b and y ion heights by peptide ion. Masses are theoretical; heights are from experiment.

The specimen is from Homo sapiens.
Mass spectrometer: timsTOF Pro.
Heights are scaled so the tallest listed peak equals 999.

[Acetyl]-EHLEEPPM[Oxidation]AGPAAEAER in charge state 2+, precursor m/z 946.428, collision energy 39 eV
551.246 999 b4
646.315 767 y6
871.427 437 y9
1021.430 740 b8
1092.467 705 b9

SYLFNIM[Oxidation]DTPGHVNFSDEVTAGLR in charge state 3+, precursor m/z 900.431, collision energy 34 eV
251.103 352 b2
364.187 415 b3
511.255 176 b4
517.309 445 y5
616.378 326 y6
625.298 408 b5
722.863 340 y13²⁺
738.382 479 b6
745.420 202 y7
746.350 419 b13²⁺
751.373 389 y14²⁺
799.900 344 y15²⁺
803.372 202 b14²⁺
850.424 225 y16²⁺
860.447 288 y8
885.417 225 b7
907.937 221 y17²⁺
947.479 423 y9
981.455 999 y18²⁺
1000.444 419 b8
1037.997 277 y19²⁺
1091.991 471 b19²⁺
1094.548 202 y10
1095.018 307 y20²⁺
1101.492 307 b9
1142.515 228 b20²⁺
1168.552 565 y21²⁺
1208.591 183 y11
1225.094 411 y22²⁺
1501.739 187 y14

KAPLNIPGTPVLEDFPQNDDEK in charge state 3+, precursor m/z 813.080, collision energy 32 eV
276.155 999 y2
423.185 571 y7²⁺
446.766 581 b9²⁺
496.720 647 y8²⁺
524.319 224 b5
544.827 540 b11²⁺
601.369 576 b12²⁺
618.754 301 y10²⁺
620.252 321 y5
637.403 494 b6
665.890 362 b13²⁺
675.296 836 y11²⁺
723.404 688 b14²⁺
748.311 387 y6
773.357 662 y13²⁺
791.477 459 b8
796.938 560 b15²⁺
823.881 530 y14²⁺
845.364 504 y7
892.525 479 b9
900.918 423 y16²⁺
957.460 311 y17²⁺
992.432 357 y8
1071.023 398 y19²⁺
1088.646 224 b11
1107.459 153 y9
1236.501 168 y10
1592.868 504 b15

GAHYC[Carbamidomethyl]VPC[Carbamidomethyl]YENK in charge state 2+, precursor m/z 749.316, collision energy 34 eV
390.198 744 y3
589.219 924 b5
688.287 691 b6
810.345 744 y6
909.413 999 y7
1069.444 670 y8

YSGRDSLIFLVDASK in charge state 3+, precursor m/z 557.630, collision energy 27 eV
305.182 401 y3
390.188 305 b7²⁺
420.209 357 y4
464.225 305 b4
519.277 862 y5
520.264 546 b9²⁺
579.252 269 b5
632.361 453 y6
666.284 321 b6
710.893 546 y13²⁺
754.409 594 y14²⁺
779.368 999 b7
779.430 329 y7
892.452 614 b8
892.514 104 y8
1039.521 241 b9

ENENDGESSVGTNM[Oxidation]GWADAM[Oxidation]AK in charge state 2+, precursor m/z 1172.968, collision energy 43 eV
436.222 927 y4
808.366 819 y7
875.301 999 b8
1012.423 468 y9
1284.535 792 y12
1383.603 594 y13

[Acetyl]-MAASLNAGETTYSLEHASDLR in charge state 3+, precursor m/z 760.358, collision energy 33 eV
470.746 596 y8²⁺
490.262 453 y4
514.262 834 y9²⁺
561.299 331 y5
595.794 558 y10²⁺
630.292 546 b6
646.318 491 y11²⁺
696.841 475 y12²⁺
698.358 315 y6
701.329 679 b7
761.363 50 y13²⁺
789.873 403 y14²⁺
827.401 420 y7
887.393 320 b9
895.407 668 b17²⁺
940.485 696 y8
1017.990 751 y19²⁺
1027.517 999 y9
1190.580 287 y10